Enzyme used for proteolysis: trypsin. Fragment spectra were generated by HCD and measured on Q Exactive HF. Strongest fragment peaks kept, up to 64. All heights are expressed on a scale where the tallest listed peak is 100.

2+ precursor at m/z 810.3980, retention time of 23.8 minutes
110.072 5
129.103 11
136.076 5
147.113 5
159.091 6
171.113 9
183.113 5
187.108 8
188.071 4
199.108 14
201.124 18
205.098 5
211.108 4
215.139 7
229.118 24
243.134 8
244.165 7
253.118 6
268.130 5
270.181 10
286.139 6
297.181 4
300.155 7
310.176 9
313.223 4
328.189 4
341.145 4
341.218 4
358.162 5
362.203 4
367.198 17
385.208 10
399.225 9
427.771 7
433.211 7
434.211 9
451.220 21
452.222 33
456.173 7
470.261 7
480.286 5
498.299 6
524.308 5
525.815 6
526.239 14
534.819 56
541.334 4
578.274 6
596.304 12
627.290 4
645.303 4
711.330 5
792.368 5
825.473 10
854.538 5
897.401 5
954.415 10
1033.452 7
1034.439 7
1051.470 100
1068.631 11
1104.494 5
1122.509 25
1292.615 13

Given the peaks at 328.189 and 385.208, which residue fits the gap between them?
The gap is 57.019, which matches glycine (G), residue mass 57.021.

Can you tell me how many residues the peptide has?
The peptide has 16 residues.

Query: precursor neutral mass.
1618.781 Da [(m/z − 1.00728) × 2].

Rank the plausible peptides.
1. EVVGLAPGGEDSFTNK, 99%

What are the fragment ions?
147.113 is y1 | 362.203 is y3 | 596.304 is y5 | 711.330 is y6 | 897.401 is y8 | 954.415 is y9 | 1051.470 is y10 | 526.239 is y10^2 | 1122.509 is y11 | 1292.615 is y13 | 229.118 is b2 | 328.189 is b3 | 385.208 is b4 | 129.103 is y1-H2O | 1033.452 is y10-H2O | 1034.439 is y10-NH3 | 1104.494 is y11-H2O | 211.108 is b2-H2O | 310.176 is b3-H2O | 367.198 is b4-H2O | 480.286 is b5-H2O | 201.124 is a2 | 171.113 is int(GL) | 270.181 is int(VGL) | 341.145 is int(PGGE) | 341.218 is int(VGLA) | 456.173 is int(PGGED)

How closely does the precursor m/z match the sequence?
The m/z should be 810.3992 in theory, so the error is -1.5 ppm.

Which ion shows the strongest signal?
At m/z 1051.470: y10, corresponding to the last 10 residues (PGGEDSFTNK), charge 1+.